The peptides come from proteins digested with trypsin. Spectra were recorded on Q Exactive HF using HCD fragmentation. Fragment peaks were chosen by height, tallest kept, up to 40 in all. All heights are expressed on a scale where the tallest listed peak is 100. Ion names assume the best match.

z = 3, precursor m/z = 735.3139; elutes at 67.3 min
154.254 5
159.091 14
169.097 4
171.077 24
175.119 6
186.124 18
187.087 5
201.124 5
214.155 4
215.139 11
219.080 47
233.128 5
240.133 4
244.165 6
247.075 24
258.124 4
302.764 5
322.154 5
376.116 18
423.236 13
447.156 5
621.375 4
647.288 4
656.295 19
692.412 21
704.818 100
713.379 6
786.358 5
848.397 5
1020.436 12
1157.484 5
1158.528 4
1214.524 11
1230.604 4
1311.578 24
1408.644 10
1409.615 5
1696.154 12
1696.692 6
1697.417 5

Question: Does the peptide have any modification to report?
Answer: The answer is no.

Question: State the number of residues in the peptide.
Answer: A total of 18 residues.

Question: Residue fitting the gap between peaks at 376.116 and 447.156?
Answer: Measured gap 71.040 versus residue mass 71.037: a match to alanine (A).

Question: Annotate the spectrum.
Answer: y1+ +R at 175.119; y3+ +TF at 423.236; y6+ +FYD at 848.397; y8+ +GD at 1020.436; y10+ +GH at 1214.524; y11+ +P at 1311.578; y11++ at 656.295; y12+ +P at 1408.644; y12++ at 704.818; y13++ +Y at 786.358; b2+ +DM at 247.075; b3+ +E at 376.116; b4+ +A at 447.156; y11-H2O++ at 647.288; a2+ at 219.080; int AW at 258.124; Imm-W at 159.091

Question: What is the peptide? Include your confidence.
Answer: DMEAWYPPGHGDFYDTFR
How sure: 0.99
Other possibilities: none in contention

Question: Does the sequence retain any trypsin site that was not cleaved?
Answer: No.

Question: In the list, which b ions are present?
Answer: b2, b3 and b4.